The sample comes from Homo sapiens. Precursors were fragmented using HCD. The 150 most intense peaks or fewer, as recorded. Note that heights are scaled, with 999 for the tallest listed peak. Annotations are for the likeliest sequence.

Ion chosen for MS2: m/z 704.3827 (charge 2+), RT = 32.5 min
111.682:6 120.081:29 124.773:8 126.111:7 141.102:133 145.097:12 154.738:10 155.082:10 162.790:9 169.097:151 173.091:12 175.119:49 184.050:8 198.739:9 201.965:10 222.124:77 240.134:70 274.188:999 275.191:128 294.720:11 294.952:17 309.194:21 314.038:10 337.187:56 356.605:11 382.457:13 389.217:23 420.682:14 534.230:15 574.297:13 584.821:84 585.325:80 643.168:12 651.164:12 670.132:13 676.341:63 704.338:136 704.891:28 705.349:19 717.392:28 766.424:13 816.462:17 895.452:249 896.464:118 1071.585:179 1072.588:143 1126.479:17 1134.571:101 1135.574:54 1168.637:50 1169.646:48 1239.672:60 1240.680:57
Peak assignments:
175.119: y1 +R
274.188: y2 +V
389.217: y3 +D
717.392: y6 +TQV
816.462: y7 +V
1071.585: y10 +PGT
1168.637: y11 +P
584.821: y11^2
1239.672: y12 +A
169.097: b2 +AP
240.134: b3 +A
337.187: b4 +P
1134.571: b12
222.124: b3-H2O
574.297: b7-H2O
141.102: a2
309.194: a4
155.082: PG internal
275.191: y2 isotope
585.325: y11^2 isotope
1072.588: y10 isotope
1135.574: b12 isotope
1169.646: y11 isotope
1240.680: y12 isotope
Proposed peptide: APAPPGTVTQVDVR
ID confidence: 0.99
PTMs: none; Backbone bonds with an ion: 8 of 13; Source protein: Epidermal growth factor receptor kinase substrate 8 (EPS8, Q12929); Position in protein: 217-230